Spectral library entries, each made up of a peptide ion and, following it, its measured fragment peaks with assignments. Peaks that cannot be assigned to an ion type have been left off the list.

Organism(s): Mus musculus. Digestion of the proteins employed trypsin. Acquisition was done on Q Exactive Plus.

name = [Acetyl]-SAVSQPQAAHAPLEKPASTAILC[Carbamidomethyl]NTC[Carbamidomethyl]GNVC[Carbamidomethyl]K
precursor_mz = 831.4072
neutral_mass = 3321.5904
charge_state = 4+
(240.134 14) internal EK-18
(256.128 7) internal PAS
(258.145 10) internal EK
(272.161 63) a3
(274.121 7) internal LC[Carbamidomethyl]
(275.079 7) internal C[Carbamidomethyl]N
(297.156 21) internal PQA
(300.155 100) b3
(307.143 60) y2
(368.193 17) internal PQAA
(369.177 25) b4-18
(387.187 35) b4
(406.212 13) y3
(428.215 14) internal PASTA
(497.234 7) b5-18
(505.252 14) internal PQAAH
(520.255 7) y4
(541.301 14) internal PASTAI
(556.714 8) y9^2
(576.290 40) internal PQAAHA
(577.279 41) y5
(737.305 41) y6
(838.352 41) y7
(935.372 13) y8-17
(947.452 7) y17^2
(952.397 53) y8
(1090.530 10) b11
(1094.421 7) y9-18
(1095.403 22) y9-17
(1112.428 84) y9
(1117.038 8) y20^2
(1207.504 7) y10-18
(1208.489 14) y10-17
(1225.513 56) y10
(1338.594 19) y11
(1429.711 11) b14
(1597.711 7) y14
(1765.804 15) y16
END
P(correct): 99%

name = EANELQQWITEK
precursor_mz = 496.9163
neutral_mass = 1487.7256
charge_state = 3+
(129.102 35) y1-18
(130.086 27) y1-17
(147.113 56) y1
(159.091 75) immonium W
(173.092 9) a2
(183.076 21) b2-18
(197.128 16) internal IT-18
(201.086 7) b2
(215.140 12) internal IT
(226.082 15) internal NE-18
(242.150 8) internal LQ
(244.092 41) internal NE
(258.145 18) y2-18
(272.175 12) internal WI-28
(276.156 23) y2
(297.118 50) b3-18
(300.170 6) internal WI
(315.127 15) b3
(339.167 8) internal NEL-18
(357.176 11) internal NEL
(377.203 100) y3
(426.162 40) b4-18
(444.171 25) b4
(472.275 8) y4-18
(490.287 58) y4
(539.248 14) b5-18
(557.257 12) b5
(676.365 49) y5
(786.415 11) y6-18
(787.399 25) y6-17
(804.420 21) y6
(915.455 9) y7-17
END
P(correct): 99%